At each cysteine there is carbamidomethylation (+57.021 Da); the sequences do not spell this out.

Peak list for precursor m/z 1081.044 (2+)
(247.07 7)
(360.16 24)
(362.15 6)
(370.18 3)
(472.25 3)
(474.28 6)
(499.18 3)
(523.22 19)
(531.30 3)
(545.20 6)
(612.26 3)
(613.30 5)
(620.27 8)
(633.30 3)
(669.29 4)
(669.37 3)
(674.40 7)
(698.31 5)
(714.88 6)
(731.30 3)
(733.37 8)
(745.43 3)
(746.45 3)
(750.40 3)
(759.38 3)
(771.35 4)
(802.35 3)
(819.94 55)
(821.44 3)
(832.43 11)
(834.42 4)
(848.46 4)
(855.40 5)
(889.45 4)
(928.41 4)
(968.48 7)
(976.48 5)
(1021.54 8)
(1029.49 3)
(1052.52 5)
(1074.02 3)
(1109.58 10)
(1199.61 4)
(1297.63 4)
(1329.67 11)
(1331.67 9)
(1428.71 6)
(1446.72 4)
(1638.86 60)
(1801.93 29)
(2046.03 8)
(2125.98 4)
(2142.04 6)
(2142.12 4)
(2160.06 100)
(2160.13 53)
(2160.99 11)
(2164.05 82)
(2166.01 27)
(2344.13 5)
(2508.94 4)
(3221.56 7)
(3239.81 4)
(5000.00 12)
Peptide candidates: {"DMLYPIVGYSNYASILWR": 0.99}
Modified residues: none
Theoretical neutral mass: 2160.0714 Da
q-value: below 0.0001
Precursor neutral mass: 2160.073 Da
Order not shown by the fragments: S10-Y12, S14-I15, L16-R18
Peak annotations:
y(3)	474.28
y(5)	674.40
y(6)	745.43
y(9)	1109.58
y(11)	1329.67
y(12)	1428.71
y(14)	1638.86
y(14)^2+	819.94
y(15)	1801.93
y(17)	2046.03
b(2)	247.07
b(3)	360.16
b(4)	523.22
b(5)	620.27
b(6)	733.37
b(7)	832.43
b(8)	889.45
b(9)	1052.52

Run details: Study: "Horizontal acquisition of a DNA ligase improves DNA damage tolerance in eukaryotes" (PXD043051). The sample was sourced from Adineta vaga. Recorded for this sample: material: whole animal soluble protein extract. Proteolysis was carried out with trypsin. The instrument was timsTOF Pro.